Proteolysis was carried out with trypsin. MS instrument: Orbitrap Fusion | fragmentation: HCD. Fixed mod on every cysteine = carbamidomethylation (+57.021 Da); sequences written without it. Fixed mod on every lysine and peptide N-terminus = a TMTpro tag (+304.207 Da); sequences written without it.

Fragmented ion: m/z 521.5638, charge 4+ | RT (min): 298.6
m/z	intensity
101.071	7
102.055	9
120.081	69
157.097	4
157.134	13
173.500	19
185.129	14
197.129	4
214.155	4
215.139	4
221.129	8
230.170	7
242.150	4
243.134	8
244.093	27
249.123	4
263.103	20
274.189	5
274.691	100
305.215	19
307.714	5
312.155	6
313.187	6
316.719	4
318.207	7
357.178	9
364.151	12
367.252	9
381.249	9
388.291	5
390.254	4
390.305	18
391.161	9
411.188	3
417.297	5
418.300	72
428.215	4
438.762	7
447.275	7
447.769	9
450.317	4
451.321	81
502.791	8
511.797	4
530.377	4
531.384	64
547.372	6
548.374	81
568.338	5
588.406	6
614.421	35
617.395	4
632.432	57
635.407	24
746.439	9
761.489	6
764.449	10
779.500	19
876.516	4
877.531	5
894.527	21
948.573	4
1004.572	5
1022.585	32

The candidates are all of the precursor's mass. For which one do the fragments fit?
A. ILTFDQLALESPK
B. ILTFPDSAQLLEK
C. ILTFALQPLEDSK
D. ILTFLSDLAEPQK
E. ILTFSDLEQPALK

ILTFDQLALESPK, option A. Ion types: b and y; matched: 14 for A, 5 for B, 5 for C, 7 for D and 5 for E.

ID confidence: confident, 99%
Peak assignments: 274.691: y2++ | 451.321: y1 | 548.374: y2 | 418.300: b1 | 120.081: imm. F | 531.384: b2 | 632.432: b3 | 614.421: b3-H2O | 1022.585: b6 | 244.093: internal-DQ | 635.407: y3 | 894.527: b5 | 263.103: internal-FD | 779.500: b4 | 305.215: tag ion | 390.305: a1 | 185.129: internal-LA | 157.134: internal-LA-CO | 364.151: internal-TFD | 764.449: y4 | 391.161: internal-FDQ | 357.178: internal-DQL | 102.055: imm. E | 746.439: y4-H2O | 221.129: internal-TF-CO | 243.134: internal-LE | 101.071: imm. Q | 318.207: y3++ | 761.489: b4-H2O | 313.187: internal-QLA | 1004.572: b6-H2O | 877.531: y5 | 948.573: y6 | 197.129: internal-LT-H2O | 876.516: b5-H2O | 249.123: internal-TF | 215.139: internal-LT | 428.215: internal-DQLA | 617.395: y3-H2O | 242.150: internal-QL | 214.155: internal-QL-CO